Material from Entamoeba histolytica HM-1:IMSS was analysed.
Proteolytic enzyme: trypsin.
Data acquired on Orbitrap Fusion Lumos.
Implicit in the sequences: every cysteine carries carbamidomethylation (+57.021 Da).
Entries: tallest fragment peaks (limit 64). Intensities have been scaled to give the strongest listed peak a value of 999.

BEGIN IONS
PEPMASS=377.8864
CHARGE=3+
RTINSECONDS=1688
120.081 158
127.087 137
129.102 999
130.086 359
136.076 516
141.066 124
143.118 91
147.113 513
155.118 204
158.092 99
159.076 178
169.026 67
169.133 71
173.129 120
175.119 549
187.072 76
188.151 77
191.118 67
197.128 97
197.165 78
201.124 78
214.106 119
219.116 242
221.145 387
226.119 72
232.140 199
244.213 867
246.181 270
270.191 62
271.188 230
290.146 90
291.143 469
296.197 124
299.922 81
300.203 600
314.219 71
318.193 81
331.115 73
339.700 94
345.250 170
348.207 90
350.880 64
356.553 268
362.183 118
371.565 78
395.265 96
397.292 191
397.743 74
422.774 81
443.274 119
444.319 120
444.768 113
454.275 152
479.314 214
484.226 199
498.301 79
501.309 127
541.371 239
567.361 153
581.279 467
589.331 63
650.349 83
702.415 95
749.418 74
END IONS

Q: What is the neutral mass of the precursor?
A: Multiplying (m/z − 1.00728) by 3 gives a neutral mass of 1130.637 Da.

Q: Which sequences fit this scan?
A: M(ox)VTDKPVVVK [almost certain]

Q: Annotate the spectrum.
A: 129.102 is y1-H2O, 130.086 is y1-NH3, 147.113 is y1, 173.129 is y3 2+, 219.116 is a2, 246.181 is y2, 271.188 is y5 2+, 345.250 is y3, 356.553 is precursor-CH4SO 3+, 443.274 is y8 2+, 444.319 is y4, 541.371 is y5